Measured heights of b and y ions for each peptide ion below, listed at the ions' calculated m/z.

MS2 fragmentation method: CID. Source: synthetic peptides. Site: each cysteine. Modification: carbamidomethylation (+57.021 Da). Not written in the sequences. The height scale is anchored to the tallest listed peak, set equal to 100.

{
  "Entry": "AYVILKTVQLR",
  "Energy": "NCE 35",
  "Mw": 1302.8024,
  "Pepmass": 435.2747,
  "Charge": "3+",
  "mass": [175.119, 208.634, 235.108, 334.176, 344.723, 372.740, 416.262, 447.260, 485.824, 515.330, 535.358, 560.344, 616.378],
  "RelativeIntensity": [2, 1, 12, 5, 3, 2, 3, 1, 21, 1, 100, 1, 5],
  "annotation": ["y1", "y3^2", "b2", "b3", "b6^2", "y6^2", "y3", "b4", "y8^2", "y4", "y9^2", "b5", "y5"]
}

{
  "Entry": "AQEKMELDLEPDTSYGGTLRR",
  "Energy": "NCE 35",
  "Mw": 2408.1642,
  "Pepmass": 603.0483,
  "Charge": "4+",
  "mass": [200.103, 201.463, 229.124, 329.146, 359.165, 408.211, 411.733, 415.707, 451.225, 455.249, 457.241, 473.221, 488.920, 505.773, 527.262, 529.763, 563.286, 564.957, 588.281, 594.284, 611.812, 642.811, 676.334, 694.349, 717.324, 732.876, 737.363, 745.691, 780.050, 790.389, 830.408, 846.931, 945.435, 1058.519, 1187.561],
  "RelativeIntensity": [4, 2, 1, 2, 2, 55, 2, 3, 1, 3, 3, 13, 5, 35, 3, 18, 6, 3, 2, 46, 100, 3, 22, 4, 5, 10, 36, 3, 1, 14, 4, 3, 11, 5, 6],
  "annotation": ["b2", "y5^3", "b4^2", "b3", "b6^2", "y11^3", "y7^2", "b7^2", "y12^3", "y8^2", "b4", "b8^2", "y13^3", "y9^2", "y14^3", "b9^2", "y10^2", "y15^3", "b5", "b10^2", "y11^2", "b11^2", "y12^2", "y18^3", "b6", "y13^2", "y19^3", "b20^3", "y20^3", "y14^2", "b7", "y15^2", "b8", "b9", "b10"]
}

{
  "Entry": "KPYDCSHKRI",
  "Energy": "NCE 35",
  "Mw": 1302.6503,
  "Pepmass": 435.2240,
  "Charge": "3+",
  "mass": [208.653, 226.155, 277.182, 376.158, 389.218, 400.713, 416.298, 458.227, 504.245, 508.735, 539.759, 586.785, 588.285, 800.420, 915.447],
  "RelativeIntensity": [2, 1, 1, 3, 3, 21, 4, 8, 5, 3, 8, 2, 100, 2, 2],
  "annotation": ["y3^2", "b2", "y4^2", "b6^2", "b3", "y6^2", "y3", "y7^2", "b4", "b8^2", "y8^2", "b9^2", "y9^2", "y6", "y7"]
}